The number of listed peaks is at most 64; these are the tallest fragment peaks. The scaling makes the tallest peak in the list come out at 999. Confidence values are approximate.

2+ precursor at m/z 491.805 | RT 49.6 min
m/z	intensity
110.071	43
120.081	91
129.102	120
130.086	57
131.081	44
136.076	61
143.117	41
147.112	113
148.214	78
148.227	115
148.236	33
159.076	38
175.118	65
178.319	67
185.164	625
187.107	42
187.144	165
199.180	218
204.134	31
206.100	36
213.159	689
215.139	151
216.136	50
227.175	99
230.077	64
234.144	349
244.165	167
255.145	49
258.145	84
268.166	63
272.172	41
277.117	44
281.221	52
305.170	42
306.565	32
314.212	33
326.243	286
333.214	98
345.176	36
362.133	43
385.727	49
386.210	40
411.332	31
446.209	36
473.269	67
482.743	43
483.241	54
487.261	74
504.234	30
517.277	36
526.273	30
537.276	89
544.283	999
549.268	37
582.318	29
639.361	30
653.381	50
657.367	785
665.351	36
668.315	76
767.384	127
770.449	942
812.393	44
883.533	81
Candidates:
1. VLLIGTNPR [confident]
PTMs: none; Explained intensity: 62%; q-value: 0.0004; Measured neutral mass: 981.595 Da; Order not shown by the fragments: none
Peak labels: {"544.283": "y5+", "770.449": "y7+", "657.367": "y6+", "213.159": "b2+", "185.164": "a2+", "326.243": "b3+", "199.180": "LL-CO internal", "227.175": "LL internal", "883.533": "y8+", "487.261": "y4+", "175.118": "y1+", "255.145": "y2-NH3+", "385.727": "y7++", "131.081": "GT-CO internal", "272.172": "y2+", "386.210": "y3+", "159.076": "GT internal", "639.361": "y6-H2O+", "526.273": "y5-H2O+"}

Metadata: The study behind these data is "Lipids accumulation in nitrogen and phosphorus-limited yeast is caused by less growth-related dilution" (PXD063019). Species in the dataset: Yarrowia lipolytica and Rhodotorula toruloides. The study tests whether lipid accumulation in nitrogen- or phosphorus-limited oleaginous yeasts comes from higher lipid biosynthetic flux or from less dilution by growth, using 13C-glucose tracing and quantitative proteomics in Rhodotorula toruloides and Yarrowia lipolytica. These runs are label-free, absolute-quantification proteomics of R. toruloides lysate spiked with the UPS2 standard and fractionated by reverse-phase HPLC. Sample conditions: strain: IFO0880; material: cells; method: label-free data-dependent acquisition, Orbitrap Fusion Lumos. The enzyme used for digestion was trypsin. The spectra were recorded with HCD fragmentation.